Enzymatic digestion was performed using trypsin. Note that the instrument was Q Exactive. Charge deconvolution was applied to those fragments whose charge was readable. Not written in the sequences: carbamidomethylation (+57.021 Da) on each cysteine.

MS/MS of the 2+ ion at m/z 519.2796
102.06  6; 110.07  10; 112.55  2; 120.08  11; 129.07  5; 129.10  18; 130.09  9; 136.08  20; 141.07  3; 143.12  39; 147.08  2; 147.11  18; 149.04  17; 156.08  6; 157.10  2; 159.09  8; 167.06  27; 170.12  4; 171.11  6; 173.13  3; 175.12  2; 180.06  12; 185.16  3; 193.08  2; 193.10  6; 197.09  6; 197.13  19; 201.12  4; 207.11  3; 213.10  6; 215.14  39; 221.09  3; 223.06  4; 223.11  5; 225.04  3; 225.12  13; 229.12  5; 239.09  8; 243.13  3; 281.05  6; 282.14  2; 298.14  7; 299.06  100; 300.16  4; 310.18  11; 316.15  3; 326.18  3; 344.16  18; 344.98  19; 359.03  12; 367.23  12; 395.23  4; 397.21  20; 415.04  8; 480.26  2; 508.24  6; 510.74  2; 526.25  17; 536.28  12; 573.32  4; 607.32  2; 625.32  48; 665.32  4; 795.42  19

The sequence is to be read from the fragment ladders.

The precursor is at m/z 519.2796, its charge is 2+, and its neutral mass is 1036.545 Da.

y-ion series, C-terminus onward, starting at 19.018 (water plus a proton):
y1 147.11: +128.09 = K
y2 310.18: +163.07 = Y
y3 397.21: +87.03 = S
y4 526.25: +129.04 = E
y5 625.32: +99.07 = V
y7 795.42: +170.10 = tentatively A + V, or G + L/I, order unknown
Intact peptide (MH+) less the final y ion: 242.13 = tentatively E + L/I, or K + N, order unknown

The b ladder begins at 1.007 (a proton) and is read from the N-terminus:
b2 243.13: +242.12 = tentatively E + L/I, or K + N, order unknown
b3 300.16: +57.03 = G

The complement of y 625.32 lies 113.08 from b 300.16: L/I

Together the steps give <242.12>GLVESYK, with each open stretch written as its mass. L is written for L/I.

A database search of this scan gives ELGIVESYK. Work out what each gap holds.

242.12 Da is EL, whose residues add up to 242.127.
Calculated mass 1036.544 Da; observed 1036.545 Da.

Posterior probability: 0.99
Ions assigned:
147.11: y1
310.18: y2
397.21: y3
526.25: y4
625.32: y5
795.42: y7
243.13: b2
300.16: b3
129.10: y1-H2O
130.09: y1-NH3
508.24: y4-H2O
225.12: b2-H2O
282.14: b3-H2O
395.23: b4-H2O
102.06: a1
215.14: a2
298.14: int VES-H2O
316.15: int VES
136.08: Imm-Y